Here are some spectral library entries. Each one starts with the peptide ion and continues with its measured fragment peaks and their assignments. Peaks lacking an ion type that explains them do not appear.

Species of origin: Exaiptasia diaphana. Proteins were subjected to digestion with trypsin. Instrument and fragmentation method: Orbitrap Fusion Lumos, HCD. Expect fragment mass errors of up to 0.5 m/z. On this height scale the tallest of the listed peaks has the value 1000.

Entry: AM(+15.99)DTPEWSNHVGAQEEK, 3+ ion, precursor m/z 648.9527
129.08 / 390 (y1-H2O)
147.11 / 200 (y1)
159.04 / 122 (imm(W))
201.10 / 122 (b2-H2O)
219.06 / 197 (b2)
258.17 / 164 (y2-H2O)
276.15 / 194 (y2)
334.11 / 119 (b3)
387.13 / 116 (y3-H2O)
642.81 / 211 (y11++ or b11++)
661.28 / 264 (y6 or b6)
707.44 / 115 (y12++)
755.96 / 1000 (y13++)
760.26 / 181 (y7)
806.42 / 246 (y14++)
863.92 / 353 (y15++)
Estimated probability: 99%

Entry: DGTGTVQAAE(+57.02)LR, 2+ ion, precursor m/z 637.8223
173.09 / 126 (b2)
175.10 / 302 (y1)
256.06 / 123 (b3-H2O)
274.09 / 135 (b3)
288.14 / 158 (y2)
313.10 / 144 (b4-H2O)
414.09 / 219 (b5-H2O)
432.16 / 128 (b5)
474.19 / 169 (y3)
513.11 / 161 (b6-H2O)
545.25 / 331 (y4)
616.24 / 607 (y5)
617.29 / 314 (y5 iso1)
727.28 / 162 (y6-NH3)
744.32 / 1000 (y6)
745.32 / 368 (y6 iso1)
843.33 / 513 (y7)
844.31 / 215 (y7 iso1)
944.41 / 236 (y8)
945.35 / 165 (y8 iso1)
1001.43 / 343 (y9)
1002.42 / 186 (y9 iso1)
Estimated probability: 90%